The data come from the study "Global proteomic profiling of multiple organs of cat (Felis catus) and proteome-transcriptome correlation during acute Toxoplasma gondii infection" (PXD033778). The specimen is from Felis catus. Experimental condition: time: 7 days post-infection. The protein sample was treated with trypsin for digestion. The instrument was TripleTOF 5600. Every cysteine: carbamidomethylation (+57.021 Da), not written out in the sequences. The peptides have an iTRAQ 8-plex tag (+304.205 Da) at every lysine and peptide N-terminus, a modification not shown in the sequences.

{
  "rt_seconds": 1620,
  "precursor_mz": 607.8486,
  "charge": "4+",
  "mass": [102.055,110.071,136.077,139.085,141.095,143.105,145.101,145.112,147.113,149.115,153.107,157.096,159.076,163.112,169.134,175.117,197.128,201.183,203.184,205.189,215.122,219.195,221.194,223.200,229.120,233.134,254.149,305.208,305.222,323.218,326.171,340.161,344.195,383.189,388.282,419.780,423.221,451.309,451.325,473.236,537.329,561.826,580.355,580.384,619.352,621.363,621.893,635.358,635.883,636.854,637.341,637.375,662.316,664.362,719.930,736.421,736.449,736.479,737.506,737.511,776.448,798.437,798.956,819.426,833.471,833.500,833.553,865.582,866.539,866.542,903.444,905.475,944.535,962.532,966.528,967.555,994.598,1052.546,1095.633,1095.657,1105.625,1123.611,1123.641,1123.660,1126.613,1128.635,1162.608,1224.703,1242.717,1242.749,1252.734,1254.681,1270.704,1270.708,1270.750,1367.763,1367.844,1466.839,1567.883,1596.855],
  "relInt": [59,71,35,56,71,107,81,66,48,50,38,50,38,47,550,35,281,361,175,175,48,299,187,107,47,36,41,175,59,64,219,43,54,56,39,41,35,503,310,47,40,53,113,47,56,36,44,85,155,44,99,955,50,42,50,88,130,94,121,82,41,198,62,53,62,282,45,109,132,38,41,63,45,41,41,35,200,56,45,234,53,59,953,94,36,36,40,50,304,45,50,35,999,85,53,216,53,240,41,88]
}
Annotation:
y3: 637.38
y1: 451.33
a5: 1242.72
y5: 833.50
b7: 1466.84
a4: 1095.66
internal PVE: 326.17
b6: 1367.76
b3: 994.60
b8^2: 798.44
tag ion: 305.21
y4: 736.45
y2: 580.36
b4: 1123.66
b5: 1270.71
b1: 737.51
immonium E: 102.06
internal EPVG: 383.19
internal FPV: 344.20
b4-18: 1105.63
b5-18: 1252.73
internal EFPV: 473.24
y6-18: 944.54
internal PVG: 254.15
y6: 962.53
b2: 866.54
internal PVEP: 423.22
Assignment: KEQEFPVEPVGEK [almost certain]
Molecular formula: C89[13C]21H178N25[15N]3O32 | Theoretical neutral mass: 2427.3778 Da | Error: -5.1 ppm | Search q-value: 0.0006 | Source protein: Rho-associated protein kinase 2 (ROCK2, A0ABI7XUY4) | Neutral mass: 2427.365 Da